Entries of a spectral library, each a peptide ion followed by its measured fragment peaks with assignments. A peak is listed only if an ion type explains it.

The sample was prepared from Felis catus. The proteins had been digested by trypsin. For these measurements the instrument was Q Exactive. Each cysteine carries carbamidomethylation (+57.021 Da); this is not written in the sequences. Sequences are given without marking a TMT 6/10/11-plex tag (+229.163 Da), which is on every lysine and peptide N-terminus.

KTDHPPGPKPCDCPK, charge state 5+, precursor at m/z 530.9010
110.07	15	Imm-H
155.08	5	internal PG
230.17	36	tag ion
237.17	5	y2²⁺
373.12	5	internal PCD
376.28	18	y1
402.26	100	b3²⁺
470.78	57	b4²⁺
473.33	32	y2
512.34	6	internal GPK
538.62	6	y10³⁺
549.34	7	b9³⁺
570.97	18	y11³⁺
609.39	5	internal PGPK
633.36	10	y3
730.39	6	y8²⁺
758.91	5	y9²⁺
803.50	5	b3
807.43	9	y10²⁺
1005.47	8	y6
Probability correct: 99%